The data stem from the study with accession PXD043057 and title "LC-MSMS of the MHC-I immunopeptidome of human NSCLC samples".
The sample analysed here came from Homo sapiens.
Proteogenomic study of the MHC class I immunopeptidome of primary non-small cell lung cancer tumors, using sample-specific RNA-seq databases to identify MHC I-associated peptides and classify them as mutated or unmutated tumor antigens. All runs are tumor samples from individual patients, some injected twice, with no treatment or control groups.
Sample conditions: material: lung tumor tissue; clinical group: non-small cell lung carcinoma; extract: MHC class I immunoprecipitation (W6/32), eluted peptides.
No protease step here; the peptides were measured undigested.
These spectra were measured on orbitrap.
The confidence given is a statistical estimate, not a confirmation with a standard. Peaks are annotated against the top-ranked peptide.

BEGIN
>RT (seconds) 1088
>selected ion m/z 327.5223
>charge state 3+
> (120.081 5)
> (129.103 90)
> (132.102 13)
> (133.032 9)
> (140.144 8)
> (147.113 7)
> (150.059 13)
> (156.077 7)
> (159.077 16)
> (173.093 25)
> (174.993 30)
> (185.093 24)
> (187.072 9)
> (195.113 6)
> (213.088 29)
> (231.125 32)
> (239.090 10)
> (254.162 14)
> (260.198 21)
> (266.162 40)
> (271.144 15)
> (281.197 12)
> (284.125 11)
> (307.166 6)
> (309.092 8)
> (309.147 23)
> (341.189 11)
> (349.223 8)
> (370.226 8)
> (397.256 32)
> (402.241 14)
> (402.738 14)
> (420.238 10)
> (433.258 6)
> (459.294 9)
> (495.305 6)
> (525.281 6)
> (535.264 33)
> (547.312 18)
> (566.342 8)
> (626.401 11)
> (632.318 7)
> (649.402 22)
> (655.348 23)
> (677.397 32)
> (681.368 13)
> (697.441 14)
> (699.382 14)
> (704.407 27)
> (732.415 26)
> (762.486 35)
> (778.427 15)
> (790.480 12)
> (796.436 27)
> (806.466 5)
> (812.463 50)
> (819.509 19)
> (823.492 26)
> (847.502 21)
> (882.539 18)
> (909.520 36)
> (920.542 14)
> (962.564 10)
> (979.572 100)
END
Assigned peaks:
y1	132.102
y2	260.198
y3	397.256
y5	626.401
y6	697.441
y6(2+)	349.223
y7	812.463
y8	909.520
b3	284.125
Best match: APDATKHKL [99%]
Monoisotopic mass: 979.5451 Da
Matched intensity: 16%
Bonds covered: 7 of 8
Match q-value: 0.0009
From protein: Histidine decarboxylase (HDC, P19113)
Residues: 557-565
Species: Homo sapiens